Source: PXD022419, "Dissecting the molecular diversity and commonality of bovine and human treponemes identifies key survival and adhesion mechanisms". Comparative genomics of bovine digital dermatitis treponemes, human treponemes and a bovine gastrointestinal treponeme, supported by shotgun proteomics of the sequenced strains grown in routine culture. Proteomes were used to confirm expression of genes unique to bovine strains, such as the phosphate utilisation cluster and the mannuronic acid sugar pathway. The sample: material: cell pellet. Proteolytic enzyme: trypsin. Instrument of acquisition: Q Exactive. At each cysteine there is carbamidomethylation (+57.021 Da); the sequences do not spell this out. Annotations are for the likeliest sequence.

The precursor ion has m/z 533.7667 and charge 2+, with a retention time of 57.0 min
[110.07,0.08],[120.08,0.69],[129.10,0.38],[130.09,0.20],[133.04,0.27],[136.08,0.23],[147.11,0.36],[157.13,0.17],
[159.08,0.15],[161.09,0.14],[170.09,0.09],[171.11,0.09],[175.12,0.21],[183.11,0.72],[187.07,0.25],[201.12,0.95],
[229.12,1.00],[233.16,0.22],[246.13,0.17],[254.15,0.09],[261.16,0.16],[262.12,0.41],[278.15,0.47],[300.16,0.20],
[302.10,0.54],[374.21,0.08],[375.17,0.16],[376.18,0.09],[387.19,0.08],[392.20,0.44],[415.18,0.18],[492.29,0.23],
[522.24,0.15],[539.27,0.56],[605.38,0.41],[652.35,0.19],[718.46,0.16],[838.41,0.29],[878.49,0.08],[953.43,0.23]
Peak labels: 120.08 -> immonium F, 129.10 -> y(1)-H2O, 130.09 -> y(1)-NH3, 147.11 -> y(1), 159.08 -> internal-DA-CO, 187.07 -> internal-DA, 201.12 -> a(2), 229.12 -> b(2), 233.16 -> internal-IF-CO, 261.16 -> internal-IF, 262.12 -> internal-FN, 278.15 -> y(2), 300.16 -> b(3), 302.10 -> internal-DAD, 375.17 -> y(3)-NH3, 387.19 -> a(4), 392.20 -> y(3), 415.18 -> b(4), 522.24 -> y(4)-NH3, 539.27 -> y(4), 652.35 -> y(5), 838.41 -> y(7), 953.43 -> y(8)
Candidates:
  LDADIFNMK (confidence 99%)
Mods: none | Formula: C47H75N11O15S | Calculated mass: 1065.5165 Da | Precursor mass error: +2.2 ppm | Intensity explained: 71% | Observed mass: 1065.519 Da